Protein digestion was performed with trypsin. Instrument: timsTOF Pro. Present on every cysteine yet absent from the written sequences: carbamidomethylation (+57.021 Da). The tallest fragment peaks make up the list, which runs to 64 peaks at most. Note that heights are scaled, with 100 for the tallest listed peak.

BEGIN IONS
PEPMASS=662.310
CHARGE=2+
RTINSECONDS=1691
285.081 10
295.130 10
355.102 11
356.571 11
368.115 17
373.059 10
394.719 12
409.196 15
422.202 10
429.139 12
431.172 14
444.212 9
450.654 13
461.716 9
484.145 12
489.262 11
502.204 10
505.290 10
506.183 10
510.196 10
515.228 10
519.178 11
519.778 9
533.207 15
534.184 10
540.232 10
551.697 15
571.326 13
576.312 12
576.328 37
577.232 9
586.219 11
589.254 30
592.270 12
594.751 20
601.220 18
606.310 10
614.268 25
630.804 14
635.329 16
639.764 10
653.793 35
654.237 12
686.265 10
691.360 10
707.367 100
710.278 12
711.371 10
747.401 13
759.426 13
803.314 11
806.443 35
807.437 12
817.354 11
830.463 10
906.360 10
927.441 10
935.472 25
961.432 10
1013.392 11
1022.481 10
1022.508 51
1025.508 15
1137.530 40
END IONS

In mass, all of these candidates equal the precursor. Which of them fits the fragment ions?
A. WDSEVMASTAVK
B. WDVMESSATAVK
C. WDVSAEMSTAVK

A (WDSEVMASTAVK). The counts of b and y ions that match are 8 for A, 4 for B and 4 for C.

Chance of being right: 99%
Peak labels:
mz,ion
707.367,y7
1022.508,y10
1137.530,y11
576.328,y6
653.793,precursor-NH3++
806.443,y8
935.472,y9
431.172,internal DSEV
394.719,y8-H2O++
505.290,y5
906.360,b8